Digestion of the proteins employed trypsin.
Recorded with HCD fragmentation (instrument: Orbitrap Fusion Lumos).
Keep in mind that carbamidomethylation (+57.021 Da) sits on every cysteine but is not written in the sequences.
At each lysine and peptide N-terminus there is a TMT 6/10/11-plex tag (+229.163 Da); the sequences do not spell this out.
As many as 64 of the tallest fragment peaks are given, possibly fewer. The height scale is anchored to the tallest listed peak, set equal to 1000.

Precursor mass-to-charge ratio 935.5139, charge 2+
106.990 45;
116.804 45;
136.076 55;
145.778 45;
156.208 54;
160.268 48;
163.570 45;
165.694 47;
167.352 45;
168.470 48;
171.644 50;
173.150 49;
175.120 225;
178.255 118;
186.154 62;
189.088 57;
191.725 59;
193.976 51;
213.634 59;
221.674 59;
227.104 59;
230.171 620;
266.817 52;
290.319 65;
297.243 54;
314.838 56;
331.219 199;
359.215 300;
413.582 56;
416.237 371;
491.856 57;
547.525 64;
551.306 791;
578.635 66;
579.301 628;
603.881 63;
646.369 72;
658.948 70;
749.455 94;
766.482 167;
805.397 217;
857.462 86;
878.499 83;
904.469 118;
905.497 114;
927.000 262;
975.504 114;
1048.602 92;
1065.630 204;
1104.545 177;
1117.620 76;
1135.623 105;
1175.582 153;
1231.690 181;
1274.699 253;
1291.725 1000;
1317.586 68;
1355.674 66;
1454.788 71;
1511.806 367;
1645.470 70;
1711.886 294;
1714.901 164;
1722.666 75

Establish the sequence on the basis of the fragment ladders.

With a charge of 2+, the precursor at m/z 935.5139 amounts to 1869.013 Da as a neutral molecule.

y ladder (C-terminus first), start = water + proton (19.018):
y1 175.120: +156.102 = R
y(n) 766.482: +591.362 = residues left unassigned
y(n) 1065.630: +299.148 = a mass that would fit L/I + W
y(n) 1291.725: +226.095 = a mass that would fit E + P
y(n) 1454.788: +163.063 = Y
y(n) 1511.806: +57.018 = G
Beyond the last y ion, up to the whole peptide (MH+): 358.21 = E with the terminal +229.16

b ladder, starting at 1.007 for a proton, read from the N-terminus:
b1 359.215: +358.208 = E with the terminal +229.16
b2 416.237: +57.022 = G
b3 579.301: +163.064 = Y
b5 805.397: +226.096 = a mass that would fit E + P
b6 904.469: +99.072 = V
b7 975.504: +71.035 = A
b8 1104.545: +129.041 = E
b9 1175.582: +71.037 = A
The gap from the last b ion to the whole peptide (MH+, less water) is 676.43, which corresponds to residues left unassigned

Joining the ladders at b 1175.582 and y 175.120: 520.33 = a mass that would fit K(+229.16) + Y

That gives EGY{226.096}VAEA{520.33}R; these steps do not settle the rest.

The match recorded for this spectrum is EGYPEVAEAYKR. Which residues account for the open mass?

226.096 Da is PE, whose residues add up to 226.095.
520.33 Da is YK(+229.16), whose residues add up to 520.321.
Peptide mass: 1869.004 Da (calculated).

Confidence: firm
Ion assignments: 136.076 is imm. Y | 175.120 is y1 | 227.104 is PE internal | 230.171 is tag ion | 331.219 is a1 | 359.215 is b1 | 416.237 is b2 | 551.306 is a3 | 579.301 is b3 | 646.369 is y9(2+) | 749.455 is y4-NH3 | 766.482 is y4 | 805.397 is b5 | 878.499 is y5-NH3 | 904.469 is b6 | 927.000 is p-NH3(2+) | 975.504 is b7 | 1048.602 is y7-NH3 | 1065.630 is y7 | 1104.545 is b8 | 1175.582 is b9 | 1274.699 is y9-NH3 | 1291.725 is y9 | 1454.788 is y10 | 1511.806 is y11